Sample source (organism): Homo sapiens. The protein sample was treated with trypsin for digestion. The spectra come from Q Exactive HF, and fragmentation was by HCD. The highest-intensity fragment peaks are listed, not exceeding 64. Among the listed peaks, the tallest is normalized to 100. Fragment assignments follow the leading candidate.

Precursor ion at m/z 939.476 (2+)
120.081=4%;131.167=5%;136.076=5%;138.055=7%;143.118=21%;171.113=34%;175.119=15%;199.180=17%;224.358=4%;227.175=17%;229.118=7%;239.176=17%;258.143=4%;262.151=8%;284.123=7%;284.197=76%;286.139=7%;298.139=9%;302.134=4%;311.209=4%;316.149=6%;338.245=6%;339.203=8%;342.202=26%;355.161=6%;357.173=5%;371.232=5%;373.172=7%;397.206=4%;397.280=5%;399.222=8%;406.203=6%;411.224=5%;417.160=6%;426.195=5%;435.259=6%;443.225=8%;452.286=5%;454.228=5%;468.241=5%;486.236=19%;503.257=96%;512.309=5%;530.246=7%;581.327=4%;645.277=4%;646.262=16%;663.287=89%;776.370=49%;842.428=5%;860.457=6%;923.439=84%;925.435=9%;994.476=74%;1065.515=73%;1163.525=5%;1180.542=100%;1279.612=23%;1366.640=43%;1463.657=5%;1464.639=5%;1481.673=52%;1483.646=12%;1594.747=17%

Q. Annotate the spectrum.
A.
175.119,y1
262.151,y2
406.203,y4
503.257,y5
663.287,y6
776.370,y7
923.439,y8
994.476,y9
1065.515,y10
1180.542,y11
1279.612,y12
1366.640,y13
1481.673,y14
1594.747,y15
171.113,b2
284.197,b3
397.280,b4
512.309,b5
645.277,y6-H2O
646.262,y6-NH3
1163.525,y11-NH3
1463.657,y14-H2O
1464.639,y14-NH3
581.327,b6-H2O
143.118,a2
199.180,internal II-CO
227.175,internal II
229.118,internal LD
284.123,internal DSV-H2O
286.139,internal VDA
298.139,internal LDS-H2O
302.134,internal DSV
316.149,internal LDS
342.202,internal ILD
373.172,internal SVDA
417.160,internal DSVD
120.081,imm. F

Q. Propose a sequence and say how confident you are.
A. GIILDSVDAAFIC(cam)PGSSR
Confidence in the match: confident, 99%

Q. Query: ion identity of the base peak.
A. The peak at m/z 1180.542 is the ion y11, which here means the last 11 residues (DAAFICPGSSR), charge 1+.